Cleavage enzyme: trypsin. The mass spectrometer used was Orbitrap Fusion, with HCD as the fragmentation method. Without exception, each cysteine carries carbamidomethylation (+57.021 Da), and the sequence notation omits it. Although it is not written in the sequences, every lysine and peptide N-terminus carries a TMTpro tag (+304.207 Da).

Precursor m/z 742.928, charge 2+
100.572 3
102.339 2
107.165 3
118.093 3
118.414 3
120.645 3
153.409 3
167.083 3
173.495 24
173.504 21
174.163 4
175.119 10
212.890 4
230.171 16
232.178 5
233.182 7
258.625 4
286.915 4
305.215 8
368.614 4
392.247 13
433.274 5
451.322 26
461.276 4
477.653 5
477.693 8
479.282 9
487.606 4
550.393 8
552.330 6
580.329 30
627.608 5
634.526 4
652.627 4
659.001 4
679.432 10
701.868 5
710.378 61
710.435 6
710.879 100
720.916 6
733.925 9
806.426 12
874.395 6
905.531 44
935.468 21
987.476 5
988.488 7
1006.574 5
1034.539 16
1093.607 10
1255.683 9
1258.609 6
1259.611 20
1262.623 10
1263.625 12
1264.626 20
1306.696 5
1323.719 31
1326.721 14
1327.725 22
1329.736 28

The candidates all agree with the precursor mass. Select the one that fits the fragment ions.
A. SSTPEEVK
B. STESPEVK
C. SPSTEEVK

Select A (SSTPEEVK). How many b and y ions match? 12 for A, 8 for B and 8 for C.

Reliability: 99%
Fragment matches: 305.215 intact tag | 392.247 b1 | 451.322 y1 | 461.276 b2-H2O | 479.282 b2 | 550.393 y2 | 552.330 a3 | 580.329 b3 | 679.432 y3 | 733.925 prec-H2O++ | 806.426 b5 | 905.531 y5 | 935.468 b6 | 1006.574 y6 | 1034.539 b7 | 1093.607 y7